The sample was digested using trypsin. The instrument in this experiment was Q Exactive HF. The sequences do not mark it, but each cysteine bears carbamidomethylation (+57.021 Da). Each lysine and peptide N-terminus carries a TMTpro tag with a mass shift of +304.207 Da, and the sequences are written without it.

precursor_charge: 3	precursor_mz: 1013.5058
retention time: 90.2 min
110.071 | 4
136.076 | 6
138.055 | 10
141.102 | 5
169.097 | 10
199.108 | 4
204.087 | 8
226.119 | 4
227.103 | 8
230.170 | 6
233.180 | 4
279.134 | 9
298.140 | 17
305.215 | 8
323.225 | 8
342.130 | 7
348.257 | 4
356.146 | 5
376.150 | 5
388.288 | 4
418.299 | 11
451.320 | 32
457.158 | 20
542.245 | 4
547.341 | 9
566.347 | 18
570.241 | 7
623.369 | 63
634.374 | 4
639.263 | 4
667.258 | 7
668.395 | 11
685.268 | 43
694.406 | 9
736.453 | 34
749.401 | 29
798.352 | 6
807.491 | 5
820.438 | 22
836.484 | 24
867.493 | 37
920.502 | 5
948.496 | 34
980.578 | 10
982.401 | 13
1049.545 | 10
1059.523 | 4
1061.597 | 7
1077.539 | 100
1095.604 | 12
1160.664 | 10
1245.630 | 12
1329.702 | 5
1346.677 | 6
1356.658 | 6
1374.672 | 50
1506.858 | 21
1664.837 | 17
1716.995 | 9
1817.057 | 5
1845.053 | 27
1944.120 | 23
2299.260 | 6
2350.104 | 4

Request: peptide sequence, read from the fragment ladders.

The precursor's neutral mass is 3037.496 Da, given m/z 1013.5058 and charge 3+.

y series, C-terminal end first, starting from the mass of water plus a proton (19.018):
y1 451.320: +432.302 = K(+304.21)
y2 566.347: +115.027 = tentatively D
y3 623.369: +57.022 = G
y4 736.453: +113.084 = L/I
y5 867.493: +131.040 = M
y6 980.578: +113.085 = L/I
y7 1095.604: +115.026 = D
y ion 1664.837: +569.233 = an unresolved gap
What remains between the final y ion and the whole peptide (MH+)? 1373.67 = an unresolved gap

Reading the b ions from the N-terminus, with a proton (1.007) as the start:
b1 418.299: +417.292 = L/I with the terminal +304.21
b2 547.341: +129.042 = E
b3 634.374: +87.033 = S
b4 749.401: +115.027 = D
b5 820.438: +71.037 = A
b6 948.496: +128.058 = Q
b7 1077.539: +129.043 = E
b9 1245.630: +168.091 = possibly A + P (order not shown)
b10 1374.672: +129.042 = E

From these steps alone: LESDAQE{168.091}E{569.233}DLMLG{115.027}K. Leu and Ile weigh the same, so both are written L.

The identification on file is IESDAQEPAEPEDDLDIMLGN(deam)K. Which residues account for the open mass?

168.091: PA, 168.090 by calculation
569.233: PEDDL, 569.233 by calculation
115.027: N(deam), 115.027 by calculation
Whole peptide: calculated 3037.493 Da, measured 3037.496.

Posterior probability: 0.99
Marked peaks:
internal-PA-CO	141.102
internal-PA	169.097
internal-EP-CO	199.108
internal-EP	227.103
internal-EPA	298.140
cleaved tag	305.215
internal-PED	342.130
internal-EPE	356.146
b(1)	418.299
y(1)	451.320
internal-PEDD	457.158
b(2)	547.341
y(2)	566.347
internal-PEDDL	570.241
y(3)	623.369
b(3)	634.374
internal-PAEPED	639.263
internal-PEDDLD	685.268
y(4)	736.453
b(4)	749.401
b(5)	820.438
y(5)	867.493
a(6)	920.502
b(6)	948.496
y(6)	980.578
a(7)	1049.545
b(7)-H2O	1059.523
b(7)	1077.539
y(7)	1095.604
b(9)	1245.630
a(10)	1346.677
b(10)-H2O	1356.658
b(10)	1374.672
y(12)	1664.837